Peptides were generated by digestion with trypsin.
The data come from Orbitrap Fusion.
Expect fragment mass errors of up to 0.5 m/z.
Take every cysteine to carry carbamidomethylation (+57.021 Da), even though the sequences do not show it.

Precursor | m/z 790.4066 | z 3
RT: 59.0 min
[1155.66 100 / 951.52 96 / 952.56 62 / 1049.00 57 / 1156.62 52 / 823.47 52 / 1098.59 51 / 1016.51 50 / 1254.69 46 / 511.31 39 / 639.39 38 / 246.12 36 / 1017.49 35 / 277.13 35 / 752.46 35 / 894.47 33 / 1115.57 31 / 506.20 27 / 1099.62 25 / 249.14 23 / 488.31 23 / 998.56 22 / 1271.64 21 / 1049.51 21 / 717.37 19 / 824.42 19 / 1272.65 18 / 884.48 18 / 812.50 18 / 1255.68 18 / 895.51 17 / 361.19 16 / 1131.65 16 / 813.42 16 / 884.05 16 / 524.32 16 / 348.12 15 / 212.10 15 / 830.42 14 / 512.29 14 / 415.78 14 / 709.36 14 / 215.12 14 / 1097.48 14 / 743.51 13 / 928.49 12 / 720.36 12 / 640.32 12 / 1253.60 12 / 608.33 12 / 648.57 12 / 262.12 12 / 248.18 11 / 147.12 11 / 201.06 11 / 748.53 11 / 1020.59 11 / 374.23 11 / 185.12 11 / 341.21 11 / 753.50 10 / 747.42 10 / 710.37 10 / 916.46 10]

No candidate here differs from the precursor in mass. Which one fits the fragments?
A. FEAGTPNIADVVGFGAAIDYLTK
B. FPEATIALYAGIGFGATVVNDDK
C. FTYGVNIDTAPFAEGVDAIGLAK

A, i.e. FEAGTPNIADVVGFGAAIDYLTK.

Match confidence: 99%
Ions assigned: 1155.66 [y11+] | 951.52 [y9+] | 952.56 [y9+ 13C] | 1156.62 [y11+ 13C] | 823.47 [y7+] | 1098.59 [y10+] | 1016.51 [b10+] | 1254.69 [y12+] | 639.39 [y5+] | 1017.49 [b10+ 13C] | 277.13 [b2+] | 752.46 [y6+] | 894.47 [y8+] | 1115.57 [b11+] | 506.20 [b5+] | 1099.62 [y10+ 13C] | 249.14 [a2+] | 488.31 [b5-H2O+] | 998.56 [b10-H2O+] | 1271.64 [b13+] | 717.37 [b7+] | 824.42 [y7+ 13C] | 1272.65 [b13+ 13C] | 812.50 [b8-H2O+] | 1255.68 [y12+ 13C] | 895.51 [y8+ 13C] | 361.19 [y3+] | 884.05 [y17++] | 524.32 [y4+] | 348.12 [b3+] | 830.42 [b8+] | 640.32 [y5+ 13C] | 1253.60 [b13-H2O+] | 248.18 [y2+] | 147.12 [y1+] | 753.50 [y6+ 13C]